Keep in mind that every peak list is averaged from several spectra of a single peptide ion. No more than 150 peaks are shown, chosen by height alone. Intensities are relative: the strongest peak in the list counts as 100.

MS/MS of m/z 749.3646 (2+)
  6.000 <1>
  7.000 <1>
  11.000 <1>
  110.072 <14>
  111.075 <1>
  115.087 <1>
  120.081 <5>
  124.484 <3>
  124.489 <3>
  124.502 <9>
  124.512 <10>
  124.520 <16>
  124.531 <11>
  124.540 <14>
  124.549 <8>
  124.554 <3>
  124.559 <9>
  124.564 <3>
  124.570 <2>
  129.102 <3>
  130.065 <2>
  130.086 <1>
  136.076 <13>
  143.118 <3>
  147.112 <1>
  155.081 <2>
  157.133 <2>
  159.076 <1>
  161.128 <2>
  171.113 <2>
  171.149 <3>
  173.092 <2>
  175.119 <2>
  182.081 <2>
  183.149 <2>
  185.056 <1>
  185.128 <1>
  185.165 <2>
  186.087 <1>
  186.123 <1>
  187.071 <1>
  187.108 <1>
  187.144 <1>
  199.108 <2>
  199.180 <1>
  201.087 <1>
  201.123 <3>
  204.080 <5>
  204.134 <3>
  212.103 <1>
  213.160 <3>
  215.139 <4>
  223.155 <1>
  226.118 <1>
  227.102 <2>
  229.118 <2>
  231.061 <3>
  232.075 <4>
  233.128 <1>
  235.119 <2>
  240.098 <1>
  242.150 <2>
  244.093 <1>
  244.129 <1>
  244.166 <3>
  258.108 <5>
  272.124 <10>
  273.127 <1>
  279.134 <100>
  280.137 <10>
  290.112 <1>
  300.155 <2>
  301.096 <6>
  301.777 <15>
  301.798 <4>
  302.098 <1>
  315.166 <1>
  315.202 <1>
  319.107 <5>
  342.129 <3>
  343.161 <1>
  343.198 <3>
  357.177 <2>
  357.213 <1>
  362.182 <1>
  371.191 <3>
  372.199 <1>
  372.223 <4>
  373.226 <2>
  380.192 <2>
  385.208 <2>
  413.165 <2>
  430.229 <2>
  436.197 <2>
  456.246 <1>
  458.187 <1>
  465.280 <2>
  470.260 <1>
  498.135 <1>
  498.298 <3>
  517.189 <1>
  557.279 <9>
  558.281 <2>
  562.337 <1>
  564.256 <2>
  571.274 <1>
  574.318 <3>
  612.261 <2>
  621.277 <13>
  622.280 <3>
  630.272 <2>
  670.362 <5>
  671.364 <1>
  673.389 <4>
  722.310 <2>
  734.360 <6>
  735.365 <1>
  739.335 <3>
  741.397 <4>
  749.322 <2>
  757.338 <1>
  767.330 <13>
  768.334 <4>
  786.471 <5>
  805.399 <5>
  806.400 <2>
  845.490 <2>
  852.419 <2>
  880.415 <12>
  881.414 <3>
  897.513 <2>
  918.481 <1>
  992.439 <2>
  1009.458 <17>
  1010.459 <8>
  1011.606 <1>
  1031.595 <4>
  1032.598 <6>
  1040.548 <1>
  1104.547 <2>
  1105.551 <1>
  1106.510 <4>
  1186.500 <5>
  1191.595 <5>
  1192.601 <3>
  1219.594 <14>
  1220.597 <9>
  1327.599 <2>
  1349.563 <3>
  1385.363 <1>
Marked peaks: 110.07 -> immonium H, 111.08 -> immonium H M+1, 136.08 -> immonium Y, 182.08 -> y1, 231.06 -> b2, 279.13 -> y2, 280.14 -> y2 M+1, 362.18 -> int. HIE-H2O, 380.19 -> int. HIE, 465.28 -> int. TLHI, 517.19 -> b5, 612.26 -> b6-H2O, 630.27 -> b6, 739.34 -> a7, 767.33 -> b7, 768.33 -> b7 M+1, 852.42 -> a8, 880.42 -> b8, 881.41 -> b8 M+1, 992.44 -> b9-NH3, 1009.46 -> b9, 1010.46 -> b9 M+1, 1106.51 -> b10, 1191.60 -> a11, 1192.60 -> a11 M+1, 1219.59 -> b11, 1220.60 -> b11 M+1
Peptide call: DDANTLHIEPLPY (confident)
PTMs: none
Elemental formula: C67H100N16O23
Explained intensity: 41%
Bond coverage: 9 of 12
Protein match: tRNA-modifying protein YgfZ (ygfZ, P0ADE8)
Protein's organism: Escherichia coli

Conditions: Species of origin: Escherichia coli. The fragments were produced by HCD.